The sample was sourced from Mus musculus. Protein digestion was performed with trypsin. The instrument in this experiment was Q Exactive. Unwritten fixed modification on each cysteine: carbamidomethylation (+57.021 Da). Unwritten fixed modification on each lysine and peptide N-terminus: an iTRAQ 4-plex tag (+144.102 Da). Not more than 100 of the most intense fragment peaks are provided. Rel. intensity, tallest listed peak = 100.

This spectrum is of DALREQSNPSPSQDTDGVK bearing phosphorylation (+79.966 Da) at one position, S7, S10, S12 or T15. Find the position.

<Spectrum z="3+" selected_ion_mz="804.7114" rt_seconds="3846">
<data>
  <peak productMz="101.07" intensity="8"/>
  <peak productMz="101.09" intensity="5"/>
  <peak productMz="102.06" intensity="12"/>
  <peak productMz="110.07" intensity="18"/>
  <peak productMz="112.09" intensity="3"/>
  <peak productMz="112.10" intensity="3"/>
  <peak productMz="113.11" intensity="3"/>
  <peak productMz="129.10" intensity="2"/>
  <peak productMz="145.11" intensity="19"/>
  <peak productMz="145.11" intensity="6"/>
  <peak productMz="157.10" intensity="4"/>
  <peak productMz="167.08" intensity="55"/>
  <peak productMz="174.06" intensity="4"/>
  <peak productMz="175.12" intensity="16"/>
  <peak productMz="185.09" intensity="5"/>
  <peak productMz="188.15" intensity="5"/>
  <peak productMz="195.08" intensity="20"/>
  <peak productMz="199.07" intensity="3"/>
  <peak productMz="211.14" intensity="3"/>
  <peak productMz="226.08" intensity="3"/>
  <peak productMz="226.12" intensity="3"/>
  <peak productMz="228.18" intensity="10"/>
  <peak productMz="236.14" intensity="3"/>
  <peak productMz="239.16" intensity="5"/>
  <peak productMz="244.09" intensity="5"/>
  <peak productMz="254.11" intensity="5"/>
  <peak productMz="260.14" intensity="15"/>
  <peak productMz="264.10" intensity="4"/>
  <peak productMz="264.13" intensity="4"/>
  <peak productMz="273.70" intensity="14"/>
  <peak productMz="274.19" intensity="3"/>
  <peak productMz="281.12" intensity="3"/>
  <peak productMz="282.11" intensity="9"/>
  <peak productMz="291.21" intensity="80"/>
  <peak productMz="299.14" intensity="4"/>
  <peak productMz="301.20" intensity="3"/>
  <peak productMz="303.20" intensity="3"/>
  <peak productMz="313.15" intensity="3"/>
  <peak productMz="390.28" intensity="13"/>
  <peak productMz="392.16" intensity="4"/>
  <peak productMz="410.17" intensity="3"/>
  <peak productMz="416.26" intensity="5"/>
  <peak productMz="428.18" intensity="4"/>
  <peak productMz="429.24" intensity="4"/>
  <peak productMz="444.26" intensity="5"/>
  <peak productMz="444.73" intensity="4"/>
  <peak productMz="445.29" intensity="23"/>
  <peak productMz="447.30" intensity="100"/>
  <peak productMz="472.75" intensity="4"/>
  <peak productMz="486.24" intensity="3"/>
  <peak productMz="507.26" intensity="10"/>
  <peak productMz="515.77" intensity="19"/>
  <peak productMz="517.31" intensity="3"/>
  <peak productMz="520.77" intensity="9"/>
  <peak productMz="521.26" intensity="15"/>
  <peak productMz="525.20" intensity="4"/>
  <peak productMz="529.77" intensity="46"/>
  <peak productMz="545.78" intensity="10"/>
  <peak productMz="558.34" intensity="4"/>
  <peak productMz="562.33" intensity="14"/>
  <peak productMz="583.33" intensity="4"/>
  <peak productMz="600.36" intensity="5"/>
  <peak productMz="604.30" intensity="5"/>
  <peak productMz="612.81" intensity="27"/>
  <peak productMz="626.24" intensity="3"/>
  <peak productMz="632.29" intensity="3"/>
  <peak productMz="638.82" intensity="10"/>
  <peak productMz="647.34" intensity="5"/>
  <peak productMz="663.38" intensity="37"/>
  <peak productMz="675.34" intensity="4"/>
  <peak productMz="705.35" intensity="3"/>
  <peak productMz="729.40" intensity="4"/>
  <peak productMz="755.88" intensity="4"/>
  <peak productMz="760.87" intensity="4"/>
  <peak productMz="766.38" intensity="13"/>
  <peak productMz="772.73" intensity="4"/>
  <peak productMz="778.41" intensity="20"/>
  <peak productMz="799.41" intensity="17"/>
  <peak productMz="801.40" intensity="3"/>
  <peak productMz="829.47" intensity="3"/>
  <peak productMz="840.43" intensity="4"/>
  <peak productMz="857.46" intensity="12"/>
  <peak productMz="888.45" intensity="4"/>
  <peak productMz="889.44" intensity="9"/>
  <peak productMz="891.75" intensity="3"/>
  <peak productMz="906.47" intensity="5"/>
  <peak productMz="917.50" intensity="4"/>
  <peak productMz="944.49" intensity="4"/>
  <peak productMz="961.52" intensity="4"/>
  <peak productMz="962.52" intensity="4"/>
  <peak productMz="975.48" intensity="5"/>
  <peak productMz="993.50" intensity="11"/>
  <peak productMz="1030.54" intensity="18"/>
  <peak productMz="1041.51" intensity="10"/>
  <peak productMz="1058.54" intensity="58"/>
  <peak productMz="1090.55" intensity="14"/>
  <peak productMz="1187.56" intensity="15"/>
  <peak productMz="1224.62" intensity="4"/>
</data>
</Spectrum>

The modification is on S10: DALREQSNPS[Phospho]PSQDTDGVK. y9²⁺ at 545.78, y8 at 993.50 and y9 at 1090.55: consistent with S10, not with S12. Placement on S10 fits b8²⁺ at 529.77, b7 at 944.49 and b8 at 1058.54; placement on S7 does not. Evidence: y5 at 663.38, y6 at 778.41 and y9 at 1090.55. Fits S10. Does not fit T15.

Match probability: 99%
Annotated peaks: 291.21 [y1] | 390.28 [y2] | 447.30 [y3] | 562.33 [y4] | 663.38 [y5] | 778.41 [y6] | 906.47 [y7] | 993.50 [y8] | 1090.55 [y9] | 545.78 [y9²⁺] | 260.14 [b1] | 444.26 [b3] | 600.36 [b4] | 729.40 [b5] | 857.46 [b6] | 429.24 [b6²⁺] | 944.49 [b7] | 472.75 [b7²⁺] | 1058.54 [b8] | 529.77 [b8²⁺] | 274.19 [y1-NH3] | 888.45 [y7-H2O] | 889.44 [y7-NH3] | 444.73 [y7-H2O²⁺] | 975.48 [y8-H2O] | 583.33 [b4-NH3] | 840.43 [b6-NH3] | 1041.51 [b8-NH3] | 520.77 [b8-H2O²⁺] | 521.26 [b8-NH3²⁺] | 1224.62 [b10-H3PO4] | 612.81 [b10-H3PO4²⁺] | 416.26 [a3] | 829.47 [a6] | 1030.54 [a8] | 129.10 [int(GV-CO)] | 157.10 [int(GV)] | 167.08 [int(PS-H2O)] | 185.09 [int(PS)] | 244.09 [int(QD)] | 281.12 [int(SNP-H2O)] | 299.14 [int(SNP)] | 313.15 [int(PSQ)] | 428.18 [int(PSQD)] | 101.07 [immonium Q] | 102.06 [immonium E] | 112.09 [immonium R-NH3] | 145.11 [tag ion]